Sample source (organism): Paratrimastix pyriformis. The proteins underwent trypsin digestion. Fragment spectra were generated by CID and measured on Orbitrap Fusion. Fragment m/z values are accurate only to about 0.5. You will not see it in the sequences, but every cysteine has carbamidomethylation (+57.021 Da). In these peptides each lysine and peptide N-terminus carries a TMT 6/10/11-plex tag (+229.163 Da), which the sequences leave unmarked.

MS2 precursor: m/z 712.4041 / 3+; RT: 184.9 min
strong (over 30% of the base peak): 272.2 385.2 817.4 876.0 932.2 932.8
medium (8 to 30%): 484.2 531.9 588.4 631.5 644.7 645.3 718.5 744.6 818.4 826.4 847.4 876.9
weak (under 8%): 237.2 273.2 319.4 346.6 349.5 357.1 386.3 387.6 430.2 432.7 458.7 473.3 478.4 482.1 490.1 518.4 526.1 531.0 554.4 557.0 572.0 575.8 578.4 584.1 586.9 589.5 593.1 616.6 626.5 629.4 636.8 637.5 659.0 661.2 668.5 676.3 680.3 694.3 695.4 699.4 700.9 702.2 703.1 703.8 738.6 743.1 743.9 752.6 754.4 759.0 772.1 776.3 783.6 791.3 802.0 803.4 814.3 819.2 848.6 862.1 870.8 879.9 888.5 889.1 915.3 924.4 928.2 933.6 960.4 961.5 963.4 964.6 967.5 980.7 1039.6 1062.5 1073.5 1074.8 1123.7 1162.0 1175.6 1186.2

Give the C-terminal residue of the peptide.
It is arginine (R).

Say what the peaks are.
272.2 y2 +PR | 385.2 y3 +L | 484.2 y4 +V | 631.5 y5 +F | 718.5 y6 +S | 847.4 y7 +E | 960.4 y8 +L | 1073.5 y9 +L | 680.3 b4 | 963.4 b7 +SPV | 1062.5 b8 +V | 531.9 b8^2+ | 1175.6 b9 +L | 588.4 b9^2+ | 644.7 b10^2+ +L | 826.4 b13^2+ +ESF | 876.0 b14^2+ +V | 932.2 b15^2+ +L | 817.4 b13-H2O^2+ | 386.3 y3 13C | 848.6 y7 13C | 961.5 y8 13C

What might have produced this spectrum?
TDAYSPVVLLESFVLPR
How sure: 0.99

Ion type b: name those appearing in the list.
b4, b7, b8, b9, b10, b13, b14 and b15.

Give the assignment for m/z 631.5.
The peak at m/z 631.5 is y5: the last 5 residues (FVLPR), charge 1+.

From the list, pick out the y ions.
y2, y3, y4, y5, y6, y7, y8 and y9.